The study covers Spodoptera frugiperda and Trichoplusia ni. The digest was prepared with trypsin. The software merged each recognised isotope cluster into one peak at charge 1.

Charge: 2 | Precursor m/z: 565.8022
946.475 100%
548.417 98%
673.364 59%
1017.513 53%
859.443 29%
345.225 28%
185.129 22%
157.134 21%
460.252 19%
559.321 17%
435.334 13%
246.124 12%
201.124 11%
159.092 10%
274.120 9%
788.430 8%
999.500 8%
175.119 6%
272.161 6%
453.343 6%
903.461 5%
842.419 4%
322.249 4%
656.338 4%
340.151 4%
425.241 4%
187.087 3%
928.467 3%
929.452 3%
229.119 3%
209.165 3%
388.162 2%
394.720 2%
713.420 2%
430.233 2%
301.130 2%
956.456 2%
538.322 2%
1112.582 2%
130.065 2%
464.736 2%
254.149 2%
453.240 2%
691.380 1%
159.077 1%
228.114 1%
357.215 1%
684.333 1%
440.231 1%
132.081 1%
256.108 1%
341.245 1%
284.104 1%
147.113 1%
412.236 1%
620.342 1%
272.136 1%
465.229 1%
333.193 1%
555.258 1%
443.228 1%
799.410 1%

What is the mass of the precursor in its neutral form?
1129.590 Da, i.e. (m/z − 1.00728) × 2.

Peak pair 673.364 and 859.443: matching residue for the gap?
The difference is 186.079, which corresponds to tryptophan (W), residue mass 186.079.

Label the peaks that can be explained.
y1+ 175.119
y3+ 345.225
y4+ 460.252
y5+ 559.321
y6+ 673.364
y7+ 859.443
y8+ 946.475
y9+ 1017.513
b2+ 185.129
b3+ 272.161
y4-NH3+ 443.228
y6-NH3+ 656.338
y7-NH3+ 842.419
y8-H2O+ 928.467
y8-NH3+ 929.452
y8-H2O++ 464.736
y8-NH3++ 465.229
y9-H2O+ 999.500
b3-H2O+ 254.149
b4-H2O+ 440.231
b5-NH3+ 555.258
a2+ 157.134
int(AS) 159.077
int(SW-CO) 246.124
int(SW-H2O) 256.108
int(SW) 274.120
int(WN) 301.130
int(SWN) 388.162
imm W 159.092

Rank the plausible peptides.
IASWNVDGIR (0.99)